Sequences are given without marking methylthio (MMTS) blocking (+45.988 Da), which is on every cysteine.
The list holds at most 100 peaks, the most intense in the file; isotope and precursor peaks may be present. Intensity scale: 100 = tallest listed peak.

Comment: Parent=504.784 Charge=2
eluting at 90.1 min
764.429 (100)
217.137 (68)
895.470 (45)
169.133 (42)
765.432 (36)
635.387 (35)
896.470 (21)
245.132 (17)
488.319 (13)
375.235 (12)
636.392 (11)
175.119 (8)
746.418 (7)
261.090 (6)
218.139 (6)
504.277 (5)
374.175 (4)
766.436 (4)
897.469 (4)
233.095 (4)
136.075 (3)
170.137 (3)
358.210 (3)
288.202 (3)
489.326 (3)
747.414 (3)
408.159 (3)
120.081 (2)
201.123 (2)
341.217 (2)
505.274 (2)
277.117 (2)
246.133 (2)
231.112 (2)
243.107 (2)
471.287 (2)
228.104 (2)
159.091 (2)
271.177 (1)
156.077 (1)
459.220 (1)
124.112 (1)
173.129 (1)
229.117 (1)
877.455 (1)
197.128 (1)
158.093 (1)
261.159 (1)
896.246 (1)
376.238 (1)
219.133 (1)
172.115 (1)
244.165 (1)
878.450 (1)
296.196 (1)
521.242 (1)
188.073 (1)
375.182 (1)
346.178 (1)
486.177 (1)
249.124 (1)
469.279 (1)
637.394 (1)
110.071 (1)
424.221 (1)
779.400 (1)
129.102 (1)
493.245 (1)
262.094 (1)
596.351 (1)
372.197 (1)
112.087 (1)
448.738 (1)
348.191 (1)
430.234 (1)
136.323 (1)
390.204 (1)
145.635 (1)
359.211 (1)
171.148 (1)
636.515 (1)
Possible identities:
  IMEFLSLR, 0.99
Modified residues: none | Formula: C46H77N11O12S | Calculated monoisotopic mass: 1007.5474 Da | Intensity explained: 83% | Cleavages seen: 7 of 7 | Protein match: 11-beta-hydroxysteroid dehydrogenase 1 (Hsd11b1, P16232) | Taxon: Rattus norvegicus | Order taken from the database: none
Fragment annotation:
ion	m/z
y1 +R	175.119
y2 +L	288.202
y3 +S	375.235
y4 +L	488.319
y5 +F	635.387
y6 +E	764.429
y7 +M	895.470
b2 +IM	245.132
b3 +E	374.175
b4 +F	521.242
y1-NH3	158.093
y2-NH3	271.177
y3-NH3	358.210
y6-H2O	746.418
y7-H2O	877.455
a2	217.137
a3	346.178
a4	493.245
internal-LS-CO	173.129
internal-LS	201.123
internal-ME-CO	233.095
internal-EF-CO	249.124
internal-ME	261.090
internal-FL	261.159
internal-EF	277.117
internal-FLS	348.191
internal-EFL	390.204
internal-MEF	408.159
Imm-R-NH3	112.087
Imm-F	120.081
a2 13C	218.139
b2 13C	246.133
internal-ME 13C	262.094
y3-NH3 13C	359.211
b3 13C	375.182
y3 13C	376.238
y4 13C	489.326
y5 13C	636.392
y5 13C2	637.394
y6-H2O 13C	747.414
y6 13C	765.432
y6 13C2	766.436
y7 13C	896.470
y7 13C2	897.469

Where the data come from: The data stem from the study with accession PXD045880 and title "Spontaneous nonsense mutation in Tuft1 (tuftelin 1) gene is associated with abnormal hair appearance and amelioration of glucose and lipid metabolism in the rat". The biological material was derived from Rattus norvegicus. Experimental condition: strain: BXH6 recombinant inbred; material: liver; genotype: wild type. The protein sample was treated with trypsin for digestion. The measurements used Orbitrap Exploris 480 as the mass spectrometer and HCD for fragmentation.